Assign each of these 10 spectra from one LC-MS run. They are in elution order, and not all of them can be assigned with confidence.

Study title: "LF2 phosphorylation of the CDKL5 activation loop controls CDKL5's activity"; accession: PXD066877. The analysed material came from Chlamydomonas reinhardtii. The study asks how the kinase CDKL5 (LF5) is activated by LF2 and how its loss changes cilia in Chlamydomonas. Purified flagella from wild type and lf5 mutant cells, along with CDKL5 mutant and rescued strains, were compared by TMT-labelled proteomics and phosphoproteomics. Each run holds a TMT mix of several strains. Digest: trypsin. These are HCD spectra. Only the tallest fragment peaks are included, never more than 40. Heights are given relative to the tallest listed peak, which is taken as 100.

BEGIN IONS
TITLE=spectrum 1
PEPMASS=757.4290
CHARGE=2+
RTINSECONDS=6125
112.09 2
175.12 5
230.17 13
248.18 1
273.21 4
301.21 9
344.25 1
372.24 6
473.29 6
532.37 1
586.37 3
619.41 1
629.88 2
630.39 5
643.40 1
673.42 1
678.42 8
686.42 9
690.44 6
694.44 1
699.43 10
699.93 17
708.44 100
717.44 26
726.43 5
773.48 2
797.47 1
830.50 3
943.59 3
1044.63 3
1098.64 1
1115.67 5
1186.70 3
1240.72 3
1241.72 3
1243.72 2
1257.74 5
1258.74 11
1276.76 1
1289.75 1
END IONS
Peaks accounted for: 175.12 [y1 +R] | 532.37 [y2 +K[TMT6plex]] | 619.41 [y3 +S] | 690.44 [y4 +A] | 301.21 [b1 +[TMT6plex]-A] | 372.24 [b2 +A] | 473.29 [b3 +T] | 586.37 [b4 +L] | 643.40 [b5 +G] | 673.42 [y4-NH3] | 773.48 [y5-H3PO4] | 830.50 [y6-H3PO4] | 943.59 [y7-H3PO4] | 1044.63 [y8-H3PO4] | 1115.67 [y9-H3PO4] | 726.43 [b6-H3PO4] | 797.47 [b7-H3PO4] | 273.21 [a1] | 344.25 [a2] | 708.44 [precursor-H3PO4++] | 112.09 [imm. R-NH3] | 230.17 [cleaved tag]
Peptide call: [TMT6plex]-AATLGT[Phospho]ASK[TMT6plex]R
ID confidence: 99%
Alternative assignments: -
Bonds covered: 9 of 9
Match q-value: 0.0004
Protein: Trichohyalin-plectin-homology domain-containing protein (CHLRE_02g073500v5, A0A2K3DZY8)

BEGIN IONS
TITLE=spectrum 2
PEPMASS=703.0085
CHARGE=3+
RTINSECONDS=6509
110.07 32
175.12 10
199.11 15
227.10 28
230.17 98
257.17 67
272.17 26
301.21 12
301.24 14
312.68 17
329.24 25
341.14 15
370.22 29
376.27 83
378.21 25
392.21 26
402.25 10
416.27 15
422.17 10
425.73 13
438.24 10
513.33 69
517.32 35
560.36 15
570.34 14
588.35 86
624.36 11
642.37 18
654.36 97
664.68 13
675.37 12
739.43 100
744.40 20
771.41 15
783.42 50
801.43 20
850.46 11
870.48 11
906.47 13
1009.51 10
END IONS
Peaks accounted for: 376.27 [y1 +K[TMT6plex]] | 513.33 [y2 +H] | 257.17 [y2++] | 642.37 [y3 +E] | 739.43 [y4 +P] | 370.22 [y4++] | 329.24 [b1 +[TMT6plex]-V] | 416.27 [b2 +S] | 517.32 [b3 +T] | 588.35 [b4 +A] | 624.36 [y3-H2O] | 312.68 [y3-H2O++] | 850.46 [y5-H2O] | 425.73 [y5-H2O++] | 570.34 [b4-H2O] | 744.40 [b6-H3PO4] | 801.43 [b7-H3PO4] | 301.24 [a1] | 560.36 [a4] | 199.11 [internal PE-CO] | 227.10 [internal PE] | 341.14 [internal PEN] | 110.07 [imm. H] | 230.17 [cleaved tag]
Peptide call: [TMT6plex]-VSTASS[Phospho]GPENEPEHK[TMT6plex]
ID confidence: 75%
Alternative assignments: [TMT6plex]-VSTAS[Phospho]SGPENEPEHK[TMT6plex] 20%
Positional isomers that this scan does not fully resolve.
Protein: Protein kinase domain-containing protein (CHLRE_17g739250v5, A0A2K3CRL8)

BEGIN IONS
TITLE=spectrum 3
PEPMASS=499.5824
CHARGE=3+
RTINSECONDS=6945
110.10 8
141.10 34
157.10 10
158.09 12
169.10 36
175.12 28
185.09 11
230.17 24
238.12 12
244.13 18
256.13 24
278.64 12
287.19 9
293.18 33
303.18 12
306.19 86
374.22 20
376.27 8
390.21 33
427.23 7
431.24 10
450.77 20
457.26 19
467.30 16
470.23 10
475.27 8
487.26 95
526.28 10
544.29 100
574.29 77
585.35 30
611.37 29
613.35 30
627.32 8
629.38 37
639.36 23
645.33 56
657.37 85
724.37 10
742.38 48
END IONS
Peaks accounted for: 175.12 [y1 +R] | 303.18 [y3 +AG] | 390.21 [y4 +S] | 487.26 [y5 +P] | 244.13 [y5++] | 574.29 [y6 +S] | 645.33 [y7 +A] | 742.38 [y8 +P] | 287.19 [b1 +[TMT6plex]-G] | 374.22 [b2 +S] | 475.27 [b3 +T] | 158.09 [y1-NH3] | 470.23 [y5-NH3] | 278.64 [y6-H2O++] | 627.32 [y7-H2O] | 724.37 [y8-H2O] | 457.26 [b3-H2O] | 544.29 [b4-H3PO4] | 657.37 [b5-H3PO4] | 141.10 [internal PA-CO] | 157.10 [internal SP-CO] | 169.10 [internal PA] | 185.09 [internal SP] | 238.12 [internal PAS-H2O] | 256.13 [internal PAS] | 230.17 [cleaved tag]
Peptide call: [TMT6plex]-GSTS[Phospho]LPASPSAGR
ID confidence: 95%
Alternative assignments: -
Bonds covered: 10 of 12
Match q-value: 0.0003
Protein: Uncharacterized protein (CHLRE_15g637050v5, A8JEB9)

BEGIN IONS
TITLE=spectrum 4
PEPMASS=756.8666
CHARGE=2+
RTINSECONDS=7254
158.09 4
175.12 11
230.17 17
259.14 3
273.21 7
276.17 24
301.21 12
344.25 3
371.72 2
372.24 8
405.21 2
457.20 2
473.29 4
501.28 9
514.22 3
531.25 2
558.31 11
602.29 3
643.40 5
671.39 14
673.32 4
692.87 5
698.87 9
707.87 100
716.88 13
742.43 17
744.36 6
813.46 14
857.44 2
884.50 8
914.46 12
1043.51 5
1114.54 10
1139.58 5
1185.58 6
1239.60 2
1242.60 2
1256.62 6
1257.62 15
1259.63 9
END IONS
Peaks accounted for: 175.12 [y1 +R] | 276.17 [y2 +T] | 405.21 [y3 +E] | 301.21 [b1 +[TMT6plex]-A] | 372.24 [b2 +A] | 501.28 [b3 +E] | 558.31 [b4 +G] | 671.39 [b5 +L] | 742.43 [b6 +A] | 813.46 [b7 +A] | 884.50 [b8 +A] | 158.09 [y1-NH3] | 259.14 [y2-NH3] | 531.25 [y5-H3PO4] | 602.29 [y6-H3PO4] | 673.32 [y7-H3PO4] | 744.36 [y8-H3PO4] | 857.44 [y9-H3PO4] | 914.46 [y10-H3PO4] | 1043.51 [y11-H3PO4] | 1114.54 [y12-H3PO4] | 1139.58 [b11-H3PO4] | 273.21 [a1] | 344.25 [a2] | 473.29 [a3] | 643.40 [a5] | 707.87 [precursor-H3PO4++] | 230.17 [cleaved tag]
Peptide call: [TMT6plex]-AAEGLAAAGS[Phospho]ETR
ID confidence: 99%
Alternative assignments: -
Bonds covered: 11 of 12
Protein: Phosphodiesterase (CHLRE_02g143350v5, A0A2K3E413)

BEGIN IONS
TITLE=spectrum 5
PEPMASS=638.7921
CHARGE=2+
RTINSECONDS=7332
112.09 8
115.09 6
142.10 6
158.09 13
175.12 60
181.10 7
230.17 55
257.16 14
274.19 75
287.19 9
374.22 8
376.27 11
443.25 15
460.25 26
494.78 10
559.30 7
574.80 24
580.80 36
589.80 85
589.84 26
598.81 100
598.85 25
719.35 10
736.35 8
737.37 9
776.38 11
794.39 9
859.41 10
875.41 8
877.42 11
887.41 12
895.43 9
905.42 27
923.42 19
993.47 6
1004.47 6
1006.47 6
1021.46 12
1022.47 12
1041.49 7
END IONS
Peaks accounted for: 175.12 [y1 +R] | 274.19 [y2 +V] | 460.25 [y4 +GE] | 736.35 [y6 +FE] | 287.19 [b1 +[TMT6plex]-G] | 374.22 [b2 +S] | 158.09 [y1-NH3] | 257.16 [y2-NH3] | 443.25 [b3-H3PO4] | 719.35 [b5-H3PO4] | 776.38 [b6-H3PO4] | 905.42 [b7-H3PO4] | 589.80 [precursor-H3PO4++] | 112.09 [imm. R-NH3] | 230.17 [cleaved tag]
Peptide call: [TMT6plex]-GSS[Phospho]FEGEVR
ID confidence: 98%
Alternative assignments: -
Bonds covered: 6 of 8
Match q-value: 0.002
Protein: RING-type domain-containing protein (CHLRE_02g105800v5, A0A2K3E2M8)

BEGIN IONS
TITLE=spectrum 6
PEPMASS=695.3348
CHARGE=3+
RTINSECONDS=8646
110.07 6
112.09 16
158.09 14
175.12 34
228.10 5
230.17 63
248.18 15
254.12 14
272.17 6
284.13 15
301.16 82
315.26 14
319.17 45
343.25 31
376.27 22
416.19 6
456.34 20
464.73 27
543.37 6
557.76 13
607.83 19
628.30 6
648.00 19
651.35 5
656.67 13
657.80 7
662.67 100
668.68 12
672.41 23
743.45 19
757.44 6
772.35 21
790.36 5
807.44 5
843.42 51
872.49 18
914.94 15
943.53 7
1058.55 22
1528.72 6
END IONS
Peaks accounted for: 175.12 [y1 +R] | 343.25 [b1 +[TMT6plex]-L] | 456.34 [b2 +I] | 543.37 [b3 +S] | 672.41 [b4 +E] | 743.45 [b5 +A] | 872.49 [b6 +E] | 943.53 [b7 +A] | 1058.55 [b8 +D] | 607.83 [b9++ +R] | 843.42 [b14++] | 158.09 [y1-NH3] | 301.16 [y3-H3PO4] | 416.19 [y4-H3PO4] | 772.35 [y8-H3PO4] | 464.73 [y9-H3PO4++] | 557.76 [y11-H3PO4++] | 657.80 [y13-H3PO4++] | 315.26 [a1] | 662.67 [precursor-H3PO4+++] | 112.09 [imm. R-NH3] | 230.17 [cleaved tag]
Peptide call: [TMT6plex]-LISEAEADRPTSADGS[Phospho]R
ID confidence: 90%
Alternative assignments: [TMT6plex]-LISEAEADRPTS[Phospho]ADGSR 5%
Positional isomers that this scan does not fully resolve.
Bonds covered: 11 of 16
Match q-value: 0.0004

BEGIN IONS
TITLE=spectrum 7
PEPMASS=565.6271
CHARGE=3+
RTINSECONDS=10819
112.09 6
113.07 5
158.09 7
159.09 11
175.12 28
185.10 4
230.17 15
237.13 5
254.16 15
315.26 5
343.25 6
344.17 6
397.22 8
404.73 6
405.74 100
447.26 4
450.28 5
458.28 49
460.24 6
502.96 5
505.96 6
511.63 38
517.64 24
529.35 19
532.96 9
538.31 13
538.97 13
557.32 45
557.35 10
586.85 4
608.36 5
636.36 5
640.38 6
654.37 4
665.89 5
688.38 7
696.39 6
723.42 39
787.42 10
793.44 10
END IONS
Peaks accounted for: 175.12 [y1 +R] | 557.32 [y4 +PVW] | 405.74 [y6++ +PR] | 343.25 [b1 +[TMT6plex]-L] | 458.28 [b2 +D] | 557.35 [b3 +V] | 158.09 [y1-NH3] | 344.17 [y2-NH3] | 696.39 [y5-NH3] | 793.44 [y6-NH3] | 397.22 [y6-NH3++] | 447.26 [y7-H3PO4++] | 640.38 [b4-CH4SO] | 787.42 [b5-H3PO4] | 315.26 [a1] | 529.35 [a3] | 532.96 [precursor-H3PO4+++] | 254.16 [internal PR] | 450.28 [internal PRPV] | 636.36 [internal PRPVW] | 112.09 [imm. R-NH3] | 159.09 [imm. W] | 230.17 [cleaved tag]
Peptide call: [TMT6plex]-LDVM[Oxidation]T[Phospho]PRPVWR
ID confidence: 99%
Alternative assignments: -
Bonds covered: 6 of 10
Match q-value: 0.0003
Protein: Translin-associated factor X-interacting protein 1 N-terminal domain-containing protein (CHLRE_14g627650v5, A0A2K3CYI2)

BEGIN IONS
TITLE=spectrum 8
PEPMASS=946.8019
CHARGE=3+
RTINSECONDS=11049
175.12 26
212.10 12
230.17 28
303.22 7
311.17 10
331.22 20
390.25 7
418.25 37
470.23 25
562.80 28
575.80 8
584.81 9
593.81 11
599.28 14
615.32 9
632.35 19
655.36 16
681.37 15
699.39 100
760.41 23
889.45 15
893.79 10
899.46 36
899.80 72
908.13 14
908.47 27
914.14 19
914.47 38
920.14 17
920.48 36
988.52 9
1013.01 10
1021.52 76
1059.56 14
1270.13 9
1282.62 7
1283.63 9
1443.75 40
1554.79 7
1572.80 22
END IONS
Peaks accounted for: 175.12 [y1 +R] | 632.35 [y5] | 760.41 [y6 +Q] | 889.45 [y7 +E] | 988.52 [y8 +V] | 1059.56 [y9 +A] | 1443.75 [y13] | 1572.80 [y14 +E] | 1021.52 [y18++] | 331.22 [b1 +[TMT6plex]-T] | 418.25 [b2 +S] | 615.32 [y5-NH3] | 1554.79 [y14-H2O] | 1013.01 [y18-NH3++] | 699.39 [b5-H3PO4] | 584.81 [b9-H3PO4++] | 303.22 [a1] | 390.25 [a2] | 914.14 [precursor-H3PO4+++] | 212.10 [internal PN] | 311.17 [internal PNV] | 470.23 [internal PRTD] | 599.28 [internal PRTDE] | 230.17 [cleaved tag] | 914.47 [precursor-H3PO4+++ 13C]
Peptide call: [TMT6plex]-TSPTT[Phospho]PRTDEPSSLAVEQPNVFR
ID confidence: 95%
Alternative assignments: -
Bonds covered: 11 of 22
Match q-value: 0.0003
Protein: Uncharacterized protein (CHLRE_03g181100v5, A0A2K3DXS8)

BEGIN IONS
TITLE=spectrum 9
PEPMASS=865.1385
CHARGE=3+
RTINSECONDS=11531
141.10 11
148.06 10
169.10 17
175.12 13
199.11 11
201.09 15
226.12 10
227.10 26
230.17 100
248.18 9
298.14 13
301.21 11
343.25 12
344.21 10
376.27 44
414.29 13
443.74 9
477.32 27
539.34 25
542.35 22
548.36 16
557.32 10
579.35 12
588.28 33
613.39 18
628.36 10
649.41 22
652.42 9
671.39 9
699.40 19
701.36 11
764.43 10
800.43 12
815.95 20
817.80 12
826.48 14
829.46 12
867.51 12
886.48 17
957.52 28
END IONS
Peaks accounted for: 376.27 [y1 +K[TMT6plex]] | 539.34 [y2 +Y] | 652.42 [y3 +I] | 867.51 [y5 +TN] | 344.21 [b1 +[TMT6plex]-N] | 588.28 [b3 +ED] | 701.36 [b4 +L] | 800.43 [b5 +V] | 579.35 [b6++ +K[TMT6plex]] | 671.39 [b8-H3PO4++] | 230.17 [cleaved tag]
Peptide call: [TMT6plex]-NEDLVK[TMT6plex]TT[Phospho]SSLTNIYK[TMT6plex]
ID confidence: 45%
Alternative assignments: [TMT6plex]-NEDLVK[TMT6plex]T[Phospho]TSSLTNIYK[TMT6plex] 30%; [TMT6plex]-NEDLVK[TMT6plex]TTS[Phospho]SLTNIYK[TMT6plex] 10%; [TMT6plex]-NEDLVK[TMT6plex]TTSS[Phospho]LTNIYK[TMT6plex] 10%
Positional isomers that this scan does not fully resolve.
Protein: EF-hand domain-containing protein (CHLRE_10g466650v5, A8I1S7)

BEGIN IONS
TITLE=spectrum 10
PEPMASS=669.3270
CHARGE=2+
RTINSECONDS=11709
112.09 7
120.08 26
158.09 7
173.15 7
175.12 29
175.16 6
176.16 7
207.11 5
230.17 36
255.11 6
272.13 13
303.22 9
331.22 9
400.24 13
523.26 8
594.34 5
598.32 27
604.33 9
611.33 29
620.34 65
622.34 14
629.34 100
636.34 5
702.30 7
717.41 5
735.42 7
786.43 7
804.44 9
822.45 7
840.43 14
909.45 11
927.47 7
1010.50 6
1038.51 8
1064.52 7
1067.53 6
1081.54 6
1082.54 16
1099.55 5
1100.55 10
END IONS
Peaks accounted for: 175.12 [y1 +R] | 523.26 [y4 +SFN] | 636.34 [y5 +L] | 840.43 [y7 +GF] | 331.22 [b1 +[TMT6plex]-T] | 702.30 [b4 +S[Phospho]GF] | 158.09 [y1-NH3] | 272.13 [y2-NH3] | 909.45 [y8-H3PO4] | 400.24 [b2-H3PO4] | 604.33 [b4-H3PO4] | 717.41 [b5-H3PO4] | 804.44 [b6-H3PO4] | 303.22 [a1] | 620.34 [precursor-H3PO4++] | 112.09 [imm. R-NH3] | 120.08 [imm. F] | 230.17 [cleaved tag]
Peptide call: [TMT6plex]-TS[Phospho]GFLSFNR
ID confidence: 95%
Alternative assignments: -
Bonds covered: 5 of 8
Protein: EF-hand domain-containing protein (CHLRE_12g505250v5, A8IJV3)